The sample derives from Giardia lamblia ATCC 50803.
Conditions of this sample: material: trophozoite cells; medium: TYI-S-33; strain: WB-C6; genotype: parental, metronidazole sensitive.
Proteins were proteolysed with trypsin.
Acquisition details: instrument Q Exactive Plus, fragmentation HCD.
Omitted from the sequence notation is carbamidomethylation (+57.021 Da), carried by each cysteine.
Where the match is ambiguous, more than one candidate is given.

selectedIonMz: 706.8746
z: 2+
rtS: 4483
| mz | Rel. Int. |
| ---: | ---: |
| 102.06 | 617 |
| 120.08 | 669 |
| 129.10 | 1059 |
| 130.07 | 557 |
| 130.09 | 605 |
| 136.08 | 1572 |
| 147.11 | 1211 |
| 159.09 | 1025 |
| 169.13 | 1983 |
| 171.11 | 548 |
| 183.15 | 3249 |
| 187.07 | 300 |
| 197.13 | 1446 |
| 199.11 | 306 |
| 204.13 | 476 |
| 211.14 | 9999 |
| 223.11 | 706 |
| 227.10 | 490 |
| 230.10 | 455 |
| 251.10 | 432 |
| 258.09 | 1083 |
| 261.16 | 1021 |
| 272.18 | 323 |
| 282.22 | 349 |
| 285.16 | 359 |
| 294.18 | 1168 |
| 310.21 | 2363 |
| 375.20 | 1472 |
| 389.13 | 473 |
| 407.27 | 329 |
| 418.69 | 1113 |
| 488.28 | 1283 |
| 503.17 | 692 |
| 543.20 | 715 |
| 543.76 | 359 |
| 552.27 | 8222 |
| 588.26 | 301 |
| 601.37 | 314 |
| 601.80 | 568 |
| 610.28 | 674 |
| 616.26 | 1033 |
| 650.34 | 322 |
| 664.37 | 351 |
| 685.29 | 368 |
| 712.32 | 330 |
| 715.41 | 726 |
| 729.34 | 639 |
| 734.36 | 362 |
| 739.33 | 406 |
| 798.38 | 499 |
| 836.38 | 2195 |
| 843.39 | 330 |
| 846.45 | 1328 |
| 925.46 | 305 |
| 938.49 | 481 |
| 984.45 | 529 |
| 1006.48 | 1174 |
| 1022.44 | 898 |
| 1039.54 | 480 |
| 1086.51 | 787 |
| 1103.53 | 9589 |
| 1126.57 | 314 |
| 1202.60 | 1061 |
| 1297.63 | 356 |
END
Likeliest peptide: LPVPCMNIINGGK
Conf.: confident, 99%
Formula: C61H105N17O17S2; Calculated monoisotopic mass: 1411.7316 Da; Precursor mass error: +2.2 ppm; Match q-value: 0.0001
Peak assignments: 211.14 [b2], 1103.53 [y10], 552.27 [y10^2], 183.15 [a2], 310.21 [b3], 169.13 [int PV-CO], 375.20 [y4], 197.13 [int PV], 846.45 [y8], 488.28 [y5], 147.11 [y1], 1006.48 [y9], 258.09 [int PC], 1202.60 [y11], 129.10 [y1-H2O], 616.26 [int PCMNI], 261.16 [y3], 1086.51 [y10-NH3], 715.41 [y7], 503.17 [int PCMN], 729.34 [int PCMNII], 130.09 [y1-NH3], 601.80 [y11^2], 204.13 [y2], 389.13 [int PCM], 230.10 [int PC-CO], 285.16 [int ING], 543.76 [y10-NH3^2], 282.22 [a3], 407.27 [b4], 650.34 [y12^2], 601.37 [y6], 925.46 [b8]
Likely also present: YSPEHALWLGEPESNDFK (3+), giving 251.10 [b2], 294.18 [y2], 610.28 [y5], 685.29 [b6], 739.33 [y6], 798.38 [b7], 836.38 [y7], 984.45 [b8], 1022.44 [y9]